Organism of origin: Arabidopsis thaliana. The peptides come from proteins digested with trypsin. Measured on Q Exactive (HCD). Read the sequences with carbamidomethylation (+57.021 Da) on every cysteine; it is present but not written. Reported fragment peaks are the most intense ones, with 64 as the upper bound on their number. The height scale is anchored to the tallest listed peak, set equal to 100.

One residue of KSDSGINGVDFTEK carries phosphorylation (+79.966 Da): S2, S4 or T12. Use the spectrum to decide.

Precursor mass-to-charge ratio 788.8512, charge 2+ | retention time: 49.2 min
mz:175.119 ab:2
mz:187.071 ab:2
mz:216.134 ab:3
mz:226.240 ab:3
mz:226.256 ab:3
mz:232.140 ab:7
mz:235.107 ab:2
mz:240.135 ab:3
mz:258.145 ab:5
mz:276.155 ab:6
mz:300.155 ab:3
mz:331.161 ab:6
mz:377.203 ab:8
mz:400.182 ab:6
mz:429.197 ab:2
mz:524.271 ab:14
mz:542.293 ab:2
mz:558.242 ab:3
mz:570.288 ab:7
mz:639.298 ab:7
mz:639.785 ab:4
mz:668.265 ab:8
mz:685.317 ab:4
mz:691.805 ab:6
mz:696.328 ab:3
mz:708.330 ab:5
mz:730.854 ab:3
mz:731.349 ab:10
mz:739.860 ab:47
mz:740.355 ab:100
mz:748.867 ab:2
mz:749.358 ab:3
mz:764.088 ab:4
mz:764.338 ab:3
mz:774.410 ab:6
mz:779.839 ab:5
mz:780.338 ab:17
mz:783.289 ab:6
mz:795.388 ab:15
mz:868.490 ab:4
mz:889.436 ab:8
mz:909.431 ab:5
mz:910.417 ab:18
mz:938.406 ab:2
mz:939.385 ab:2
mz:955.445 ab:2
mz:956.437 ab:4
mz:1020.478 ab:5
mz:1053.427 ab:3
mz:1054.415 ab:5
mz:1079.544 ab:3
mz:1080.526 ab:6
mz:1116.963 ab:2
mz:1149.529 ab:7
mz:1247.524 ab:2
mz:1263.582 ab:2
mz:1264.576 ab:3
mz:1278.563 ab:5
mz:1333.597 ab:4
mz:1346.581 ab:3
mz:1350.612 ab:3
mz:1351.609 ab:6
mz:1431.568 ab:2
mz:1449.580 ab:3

The modification is on S4: KSDS[Phospho]GINGVDFTEK. The modification must be on S4, not on S2, to fit b2 at 216.134 and b3 at 331.161. Agreement with y3 at 377.203, y4 at 524.271 and y7 at 795.388 is found for S4 but not for T12.

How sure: 99%
Matched peaks: precursor-H3PO4²⁺ 739.860; precursor-NH3²⁺ 780.338; y7 795.388; y4 524.271; y3 377.203; b6 668.265; b6-H3PO4 570.288; y5 639.298; b4-H3PO4 400.182; y2 276.155; b3 331.161; precursor-H2O²⁺ 779.839; y8 909.431; y2-H2O 258.145; b10 1053.427; b2 216.134; y12-H3PO4+i 1264.576; y10 1079.544; y13-H3PO4 1350.612; y13-NH3 1431.568; y12-H3PO4 1263.582; b10-H3PO4 955.445; b9 938.406